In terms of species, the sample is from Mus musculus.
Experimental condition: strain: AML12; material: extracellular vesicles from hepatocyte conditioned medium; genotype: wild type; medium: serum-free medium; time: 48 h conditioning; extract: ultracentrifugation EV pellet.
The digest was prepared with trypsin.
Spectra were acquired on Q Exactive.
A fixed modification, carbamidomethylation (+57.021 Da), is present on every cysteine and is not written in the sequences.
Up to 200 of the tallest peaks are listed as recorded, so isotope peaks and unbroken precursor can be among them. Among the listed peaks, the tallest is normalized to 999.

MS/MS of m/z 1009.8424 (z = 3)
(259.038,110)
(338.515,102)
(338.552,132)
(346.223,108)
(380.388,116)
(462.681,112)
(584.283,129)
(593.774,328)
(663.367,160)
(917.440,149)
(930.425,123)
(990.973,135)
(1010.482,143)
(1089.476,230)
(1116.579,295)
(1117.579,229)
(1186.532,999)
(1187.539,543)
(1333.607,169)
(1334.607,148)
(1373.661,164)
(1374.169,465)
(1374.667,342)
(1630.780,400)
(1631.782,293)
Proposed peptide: APIPTALDTNSSKTPSLFPCASGAFSSFR
Probability: 0.60
Observed mass: 3026.505 Da
Peaks accounted for: y11++ 593.774 | y10 1089.476 | y11 1186.532 | y11 iso1 1187.539 | y12 1333.607 | y12 iso1 1334.607 | y26++ 1373.661 | y26++ iso1 1374.169 | y26++ iso2 1374.667 | y15 1630.780 | y15 iso1 1631.782